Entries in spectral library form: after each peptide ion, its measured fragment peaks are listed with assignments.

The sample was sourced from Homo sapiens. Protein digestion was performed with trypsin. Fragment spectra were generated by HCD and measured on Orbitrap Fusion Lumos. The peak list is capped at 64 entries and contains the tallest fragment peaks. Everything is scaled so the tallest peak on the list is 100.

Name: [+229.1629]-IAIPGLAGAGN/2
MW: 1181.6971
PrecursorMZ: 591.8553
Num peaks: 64
110.071 6
120.080 13
133.060 13 y1
136.075 6
148.834 4
155.081 7 internal PG
159.091 5
173.055 18 y2-NH3
175.119 3
178.329 7
186.087 3 internal GAG
190.082 20 y2
230.170 19 cleaved tag
240.170 4
257.124 2 internal AGAG
261.119 3 y3
268.165 6 internal IPG
283.104 2
283.139 2
300.129 8 y4-H2O
301.115 2 y4-NH3
315.260 4 a1
318.142 5 y4
339.204 6 internal AIPG
341.228 10
343.255 11 b1
368.230 4
371.168 3
376.276 8
383.774 7
386.300 2 a2
389.178 3 y5
396.225 4 internal PGLAG
397.771 23
400.275 3
414.292 46 b2
433.290 10
439.269 2
473.329 9
476.301 2
499.379 9 a3
526.370 3
527.376 97 b3
528.335 6
561.334 2
582.849 5 precursor-H2O^2
604.359 2
647.424 3
648.416 2
656.338 4 y8
681.450 100 b5
702.403 4
735.397 2
766.539 11 a6
773.408 2
794.534 36 b6
811.451 2
837.570 2
865.570 11 b7
922.592 13 b8
993.625 3 b9
998.549 2
1001.509 2
1016.555 2
Probability correct: 99%

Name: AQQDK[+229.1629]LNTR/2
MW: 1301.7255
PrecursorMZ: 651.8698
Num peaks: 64
158.092 4 y1-NH3
166.050 3
175.119 20 y1
176.160 3
178.318 4
178.338 4
183.077 8 b2-NH3
200.103 10 b2
230.170 26 cleaved tag
259.140 4 y2-NH3
276.167 6 y2
313.244 3
330.271 3
356.154 3
373.183 7 y3-NH3
390.210 4 y3
408.765 3
430.779 96 y5^2
479.779 3 y6-NH3^2
488.292 6 y6^2
503.293 6 y4
543.808 5 y7-NH3^2
552.321 9 y7^2
585.389 3 internal K[+229.1629]LN
601.350 4 internal QDK[+229.1629]
607.346 3 y8-H2O^2
607.838 5 y8-NH3^2
616.349 10 y8^2
621.837 4
629.855 8
634.349 10
634.842 5
642.866 12 precursor-H2O^2
643.359 21 precursor-NH3^2
702.425 4
703.423 13
706.429 4
712.385 3
772.445 3 a5
800.444 13 b5
828.476 3
860.551 5 y5
885.527 5
898.497 4
899.993 3
913.522 8 b6
930.541 3
958.544 5 y6-NH3
975.571 7 y6
1027.566 9 b7
1069.581 3
1073.563 11
1084.587 3
1086.598 8 y7-NH3
1100.611 3
1103.625 13 y7
1110.578 4
1127.580 14
1128.585 16
1130.589 5
1144.601 37
1145.600 100
1147.640 3
1148.607 34
Probability correct: 99%

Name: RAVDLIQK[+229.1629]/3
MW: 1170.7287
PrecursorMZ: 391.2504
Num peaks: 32
110.071 1
120.081 2
136.076 2
149.023 3
157.109 1
175.119 2
178.335 2
183.124 2
211.119 2 b2-NH3
221.092 2
226.119 1
228.145 1 b2
230.170 15 cleaved tag
243.666 4
244.158 3 y2-NH3^2
248.181 1
299.219 2 a3
327.215 3 b3
344.242 2
353.230 1
370.257 8
376.276 25 y1
425.215 6 b4-NH3
442.242 100 b4
486.322 3 y2-H2O
487.308 15 y2-NH3
504.335 30 y2
527.330 4 a5
555.325 25 b5
617.416 1 y3
640.413 4 a6
668.408 2 b6
Probability correct: 99%

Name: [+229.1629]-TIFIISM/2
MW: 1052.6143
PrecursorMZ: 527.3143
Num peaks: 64
110.072 2
120.081 7 imm(F)
133.032 6
136.076 2
143.081 6
150.058 23 y1
169.133 2
173.129 3 internal IS-CO
175.156 1
178.322 13
178.342 4
183.148 2
185.093 1
189.087 3
191.084 4
197.128 2
201.123 5 internal IS
219.079 2 y2-H2O
226.119 2
228.135 1
230.170 12 cleaved tag
237.090 35 y2
241.083 1
270.147 2
273.213 3
286.141 1
298.140 2
301.208 17
303.224 2 a1
315.261 2
316.188 3
331.218 9 b1
332.167 1 y3-H2O
343.254 4
376.276 1
386.298 9
413.309 2
414.292 59
416.308 4 a2
431.246 2
432.554 1
444.232 2
444.303 28 b2
456.340 2
473.286 1
499.380 8
525.320 2
557.388 8
563.376 6 a3
590.377 1
591.371 100 b3
607.860 2
676.460 14 a4
686.435 1
703.462 3
704.311 1
704.455 89 b4
743.398 2
767.521 4
773.553 1
789.541 3 a5
817.539 16 b5
886.559 2 b6-H2O
904.572 3 b6
Probability correct: 99%